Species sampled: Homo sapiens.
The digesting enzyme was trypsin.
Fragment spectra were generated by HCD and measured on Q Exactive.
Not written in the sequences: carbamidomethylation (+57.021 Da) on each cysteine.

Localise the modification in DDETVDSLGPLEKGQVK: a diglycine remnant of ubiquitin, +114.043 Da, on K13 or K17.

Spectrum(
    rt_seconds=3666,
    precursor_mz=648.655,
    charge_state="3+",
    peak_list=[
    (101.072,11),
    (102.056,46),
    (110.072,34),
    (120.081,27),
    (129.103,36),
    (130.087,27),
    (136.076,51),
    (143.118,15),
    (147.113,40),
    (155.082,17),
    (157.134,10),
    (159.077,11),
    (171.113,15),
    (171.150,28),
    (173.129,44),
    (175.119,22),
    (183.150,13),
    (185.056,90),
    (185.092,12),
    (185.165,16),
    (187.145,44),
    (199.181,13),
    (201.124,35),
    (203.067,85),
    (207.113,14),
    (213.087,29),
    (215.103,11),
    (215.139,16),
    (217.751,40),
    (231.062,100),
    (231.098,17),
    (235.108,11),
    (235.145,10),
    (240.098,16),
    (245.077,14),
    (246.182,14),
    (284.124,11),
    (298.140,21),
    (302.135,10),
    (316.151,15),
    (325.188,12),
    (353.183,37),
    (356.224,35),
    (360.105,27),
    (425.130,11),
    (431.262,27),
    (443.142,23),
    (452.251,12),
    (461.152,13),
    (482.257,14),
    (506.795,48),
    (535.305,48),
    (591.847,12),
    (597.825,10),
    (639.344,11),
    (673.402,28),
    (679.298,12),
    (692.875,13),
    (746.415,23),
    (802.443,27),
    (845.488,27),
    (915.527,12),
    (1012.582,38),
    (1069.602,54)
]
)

Modification site K13, peptide DDETVDSLGPLEK(+114.04)GQVK. The evidence from y1 at 147.113, y2 at 246.182 and y4 at 431.262 fits K13 and not K17.

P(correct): 99%
Fragment matches: immonium Q at 101.07; immonium E at 102.06; y1-H2O at 129.10; y1-NH3 at 130.09; y1 at 147.11; a2 at 203.07; b2 at 231.06; y2 at 246.18; int. VDS-H2O at 284.12; int. TVD-H2O at 298.14; int. VDS at 302.14; int. TVD at 316.15; b3 at 360.11; y4 at 431.26; b4-H2O at 443.14; b4 at 461.15; y8(2+) at 506.80; y9(2+) at 535.31; y10(2+) at 591.85; int. PLEK(+114.04)G at 639.34; y5 at 673.40; y12(2+) at 692.88; y6 at 802.44; y7 at 915.53; y8 at 1012.58; y9 at 1069.60